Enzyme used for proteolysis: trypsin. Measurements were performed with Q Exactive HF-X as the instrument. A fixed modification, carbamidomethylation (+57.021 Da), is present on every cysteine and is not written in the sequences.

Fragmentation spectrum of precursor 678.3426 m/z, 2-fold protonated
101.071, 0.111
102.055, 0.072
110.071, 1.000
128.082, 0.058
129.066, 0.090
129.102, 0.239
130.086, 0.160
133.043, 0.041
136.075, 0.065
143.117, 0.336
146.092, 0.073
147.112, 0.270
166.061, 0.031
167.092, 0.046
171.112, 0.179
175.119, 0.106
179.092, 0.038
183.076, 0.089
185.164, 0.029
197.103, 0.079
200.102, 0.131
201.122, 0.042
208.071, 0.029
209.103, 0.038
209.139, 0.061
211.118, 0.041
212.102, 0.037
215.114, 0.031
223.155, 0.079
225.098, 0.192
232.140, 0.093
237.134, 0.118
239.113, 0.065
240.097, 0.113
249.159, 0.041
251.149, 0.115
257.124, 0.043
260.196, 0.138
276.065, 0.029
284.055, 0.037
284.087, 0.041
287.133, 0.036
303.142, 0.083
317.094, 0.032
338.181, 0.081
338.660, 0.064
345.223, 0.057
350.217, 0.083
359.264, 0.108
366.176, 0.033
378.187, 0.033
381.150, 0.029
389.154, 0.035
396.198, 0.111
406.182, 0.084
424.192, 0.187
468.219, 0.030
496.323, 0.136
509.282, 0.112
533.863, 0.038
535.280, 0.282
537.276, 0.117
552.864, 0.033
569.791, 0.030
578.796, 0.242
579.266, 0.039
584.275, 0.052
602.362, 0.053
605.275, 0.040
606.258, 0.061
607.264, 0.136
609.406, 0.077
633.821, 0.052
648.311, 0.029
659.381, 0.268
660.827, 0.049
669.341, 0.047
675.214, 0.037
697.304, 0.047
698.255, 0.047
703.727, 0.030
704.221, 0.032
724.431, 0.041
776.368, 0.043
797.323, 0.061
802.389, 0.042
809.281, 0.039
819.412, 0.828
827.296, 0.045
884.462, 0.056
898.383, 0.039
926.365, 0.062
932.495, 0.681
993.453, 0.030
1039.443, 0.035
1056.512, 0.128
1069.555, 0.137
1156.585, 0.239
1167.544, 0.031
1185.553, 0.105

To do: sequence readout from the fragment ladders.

The precursor sits at m/z 678.3426 with charge 2+, so the neutral mass is 1354.671 Da.

y series, C-terminal residue first, counted from water plus a proton (19.018):
y1 175.119: +156.101 = R
y2 232.140: +57.021 = G
y3 345.223: +113.083 = L/I
y 602.362: +257.139 = tentatively E + K, or R + T, order unknown
y 659.381: +57.019 = G
y 819.412: +160.031 = C(+57.02)
y 932.495: +113.083 = L/I
y 1069.555: +137.060 = H
y 1156.585: +87.030 = S
From the final y ion to the whole peptide (MH+): 199.09 = tentatively A + Q, order unknown

b series from the N-terminal end, starting value H+ (1.007):
b2 200.102: +199.095 = tentatively A + Q, order unknown
b3 287.133: +87.031 = S
b4 424.192: +137.059 = H
b5 537.276: +113.084 = L/I
b6 697.304: +160.028 = C(+57.02)
b 898.383: +201.079 = tentatively N + S, order unknown

Across the two ladders, b 898.383 to the complement of y 602.362: 144.06 = tentatively G + S, order unknown
Across the two ladders, b 898.383 to the complement of y 345.223: 113.08 = L/I

Combined: [gap 199.095]SHLCG[gap 144.06]LLGR. These steps give only the mass of each gap. Each L may be isoleucine.

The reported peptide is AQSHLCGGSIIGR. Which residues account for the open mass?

AQ weighs 199.096, for the gap of 199.095.
GS weighs 144.053, for the gap of 144.06.
Peptide mass: 1354.678 Da (calculated).

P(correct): 0.99
Fragment matches: 110.071 (immonium H) | 819.412 (y8) | 932.495 (y9) | 143.117 (int. IG-CO) | 535.280 (y10^2+) | 659.381 (y7) | 578.796 (y11^2+) | 1156.585 (y11) | 225.098 (int. SH) | 424.192 (b4) | 171.112 (int. IG) | 1069.555 (y10) | 200.102 (b2) | 537.276 (b5) | 251.149 (int. HL) | 509.282 (a5) | 396.198 (a4) | 101.071 (immonium Q) | 175.119 (y1) | 232.140 (y2) | 183.076 (b2-NH3) | 406.182 (b8^2+) | 338.181 (int. SHL) | 223.155 (int. HL-CO) | 197.103 (int. SH-CO) | 345.223 (y3) | 602.362 (y6) | 633.821 (y12-H2O^2+) | 669.341 (precursor-H2O^2+) | 697.304 (b6) | 802.389 (y8-NH3) | 201.122 (int. SI) | 133.043 (immonium C(cam)) | 898.383 (b9) | 287.133 (b3) | 215.114 (y2-NH3) | 993.453 (b10-H2O) | 569.791 (y11-H2O^2+)